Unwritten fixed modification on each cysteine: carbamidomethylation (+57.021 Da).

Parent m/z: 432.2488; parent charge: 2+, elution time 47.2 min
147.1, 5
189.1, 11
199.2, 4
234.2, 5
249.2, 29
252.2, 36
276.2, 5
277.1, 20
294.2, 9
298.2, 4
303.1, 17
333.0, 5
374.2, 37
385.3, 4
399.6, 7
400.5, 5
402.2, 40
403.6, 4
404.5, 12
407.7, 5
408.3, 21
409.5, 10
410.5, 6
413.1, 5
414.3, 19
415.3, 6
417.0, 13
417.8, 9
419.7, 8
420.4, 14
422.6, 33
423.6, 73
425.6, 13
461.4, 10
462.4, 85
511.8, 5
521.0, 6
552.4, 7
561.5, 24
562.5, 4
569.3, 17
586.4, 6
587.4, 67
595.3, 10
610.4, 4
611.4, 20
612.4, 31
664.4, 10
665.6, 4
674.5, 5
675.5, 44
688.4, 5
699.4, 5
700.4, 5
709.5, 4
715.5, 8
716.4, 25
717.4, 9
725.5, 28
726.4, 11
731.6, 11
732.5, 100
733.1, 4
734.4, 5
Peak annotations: 252.2 is y2; 462.4 is y4; 561.5 is y5; 675.5 is y6; 732.5 is y7; 189.1 is b2; 303.1 is b3; 402.2 is b4; 612.4 is b6; 709.5 is b7; 234.2 is y2-H2O; 715.5 is y7-NH3; 385.3 is b4-NH3; 595.3 is b6-NH3; 423.6 is precursor-H2O++; 562.5 is y5 iso1
Best match: MGNVPLPK[Label:13C(6)15N(2)] (prob. 99%)
Modified residues: a heavy SILAC label on K8
Chemical formula: C32[13C]6H66N8[15N]2O10S
Calculated monoisotopic mass: 862.4826 Da
Mass error: +0.5 ppm
Neutral mass: 862.483 Da

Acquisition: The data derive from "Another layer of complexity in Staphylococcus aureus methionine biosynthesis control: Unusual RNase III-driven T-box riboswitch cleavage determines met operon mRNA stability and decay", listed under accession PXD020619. The sample comes from Staphylococcus aureus subsp. aureus str. Newman. Proteolytic enzyme: trypsin. Method used for fragmentation: CID. Fragment tolerance: 0.5 m/z.